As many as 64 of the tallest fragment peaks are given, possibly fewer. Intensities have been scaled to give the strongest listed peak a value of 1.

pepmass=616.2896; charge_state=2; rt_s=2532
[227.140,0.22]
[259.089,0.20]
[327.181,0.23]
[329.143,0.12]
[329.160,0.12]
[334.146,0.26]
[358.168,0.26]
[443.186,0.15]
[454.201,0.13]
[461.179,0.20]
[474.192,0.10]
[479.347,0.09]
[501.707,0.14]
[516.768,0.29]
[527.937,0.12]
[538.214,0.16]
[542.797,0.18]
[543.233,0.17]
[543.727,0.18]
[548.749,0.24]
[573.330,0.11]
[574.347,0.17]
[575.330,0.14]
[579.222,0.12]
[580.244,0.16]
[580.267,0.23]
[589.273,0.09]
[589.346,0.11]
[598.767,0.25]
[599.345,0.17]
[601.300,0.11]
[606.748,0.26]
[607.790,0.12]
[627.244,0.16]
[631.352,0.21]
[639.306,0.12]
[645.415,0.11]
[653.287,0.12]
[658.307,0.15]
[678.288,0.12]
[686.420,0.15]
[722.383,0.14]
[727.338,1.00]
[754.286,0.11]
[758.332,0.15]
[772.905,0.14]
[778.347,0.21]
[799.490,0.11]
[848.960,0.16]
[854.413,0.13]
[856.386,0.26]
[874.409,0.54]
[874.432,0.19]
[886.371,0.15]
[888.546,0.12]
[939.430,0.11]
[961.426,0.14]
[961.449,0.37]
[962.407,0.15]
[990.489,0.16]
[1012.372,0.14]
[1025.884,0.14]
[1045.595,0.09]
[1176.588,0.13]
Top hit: GNVSFFNFDGK (0.75)
Observed mass: 1230.565 Da
Peak annotations:
358.168,b4
580.267,y5
727.338,y6
856.386,y7-H2O
874.409,y7
961.449,y8

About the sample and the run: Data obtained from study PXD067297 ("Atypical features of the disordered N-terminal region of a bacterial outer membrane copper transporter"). This sample is of Caulobacter vibrioides NA1000 origin. Sample details: strain: NA1000; medium: PYE. The enzyme used for digestion was trypsin. Spectra were acquired on timsTOF Pro.